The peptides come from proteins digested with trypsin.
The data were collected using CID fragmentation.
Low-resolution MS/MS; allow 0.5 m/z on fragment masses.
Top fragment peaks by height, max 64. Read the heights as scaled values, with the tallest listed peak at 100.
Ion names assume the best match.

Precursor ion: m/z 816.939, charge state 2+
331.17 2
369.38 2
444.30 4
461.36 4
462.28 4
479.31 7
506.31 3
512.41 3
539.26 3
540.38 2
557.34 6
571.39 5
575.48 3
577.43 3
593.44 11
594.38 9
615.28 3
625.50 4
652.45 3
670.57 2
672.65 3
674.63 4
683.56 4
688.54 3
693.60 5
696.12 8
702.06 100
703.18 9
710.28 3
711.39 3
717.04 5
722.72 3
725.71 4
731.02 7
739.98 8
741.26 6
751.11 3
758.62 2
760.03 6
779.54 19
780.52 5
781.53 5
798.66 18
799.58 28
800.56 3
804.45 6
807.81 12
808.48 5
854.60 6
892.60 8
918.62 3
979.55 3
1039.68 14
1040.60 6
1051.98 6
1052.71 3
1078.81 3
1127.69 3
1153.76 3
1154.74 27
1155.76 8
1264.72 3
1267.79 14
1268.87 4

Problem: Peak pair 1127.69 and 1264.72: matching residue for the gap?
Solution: The gap amounts to 137.03; the matching residue is histidine (H) at residue mass 137.06.

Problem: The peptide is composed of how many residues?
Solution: The peptide is 13 residues long.

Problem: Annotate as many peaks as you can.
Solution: {"369.38": "y3", "506.31": "y4", "593.44": "y5", "779.54": "y6", "892.60": "y7", "1039.68": "y8", "1154.74": "y9", "1267.79": "y10", "702.06": "y11 2+", "760.03": "y12 2+", "479.31": "b4", "594.38": "b5", "854.60": "b7", "1040.60": "b8", "1127.69": "b9", "1264.72": "b10", "739.98": "b12 2+", "575.48": "y5-H2O", "461.36": "b4-H2O", "577.43": "b5-NH3", "807.81": "prec-H2O 2+", "780.52": "y6 M+1", "1155.76": "y9 M+1", "1268.87": "y10 M+1"}

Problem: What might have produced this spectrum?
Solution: NDK[+8.0142]IDFIWSHTLK[+8.0142] [almost certain, 99%]

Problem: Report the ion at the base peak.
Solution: m/z 702.06 is labelled y11 2+, which refers to the last 11 residues (KIDFIWSHTLK), charge 2+.

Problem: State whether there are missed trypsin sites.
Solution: No site was missed.

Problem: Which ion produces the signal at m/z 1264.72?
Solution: The peak at m/z 1264.72 belongs to b10, i.e. the first 10 residues (NDKIDFIWSH), charge 1+.